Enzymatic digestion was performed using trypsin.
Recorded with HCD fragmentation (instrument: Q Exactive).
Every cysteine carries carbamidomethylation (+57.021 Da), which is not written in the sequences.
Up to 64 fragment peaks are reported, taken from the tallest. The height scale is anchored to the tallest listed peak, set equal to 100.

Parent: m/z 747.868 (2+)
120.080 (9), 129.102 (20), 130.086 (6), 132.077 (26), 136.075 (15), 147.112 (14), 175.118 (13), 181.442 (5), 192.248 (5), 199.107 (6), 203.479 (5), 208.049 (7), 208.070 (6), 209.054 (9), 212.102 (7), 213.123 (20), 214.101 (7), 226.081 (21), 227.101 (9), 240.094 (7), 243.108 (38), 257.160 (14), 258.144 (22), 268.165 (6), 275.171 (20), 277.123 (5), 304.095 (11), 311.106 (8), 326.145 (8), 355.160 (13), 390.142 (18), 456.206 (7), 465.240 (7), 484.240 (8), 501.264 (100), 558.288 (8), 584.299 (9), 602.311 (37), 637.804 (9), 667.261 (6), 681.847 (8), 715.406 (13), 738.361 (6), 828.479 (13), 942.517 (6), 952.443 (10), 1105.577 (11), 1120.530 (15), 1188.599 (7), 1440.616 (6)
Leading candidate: NQM[Oxidation]YNLLTPEQK (prob. 0.99)
Mods: oxidation on M3
Chemical formula: C64H103N17O22S
Calculated mass: 1493.7184 Da
Share of listed intensity explained: 64%
Bond coverage: 8 of 11
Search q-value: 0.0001
Measured neutral mass: 1493.721 Da
Fragment annotation: 129.102 = y1-18, 130.086 = y1-17, 136.075 = imm Y, 147.112 = y1, 199.107 = int. TP, 226.081 = b2-17, 227.101 = int. PE, 243.108 = b2, 257.160 = y2-18, 258.144 = y2-17, 275.171 = y2, 311.106 = int. M[Oxidation]Y, 326.145 = b3-64, 355.160 = int. PEQ, 390.142 = b3, 456.206 = int. TPEQ, 484.240 = y4-17, 501.264 = y4, 584.299 = y5-18, 602.311 = y5, 828.479 = y7, 942.517 = y8, 1105.577 = y9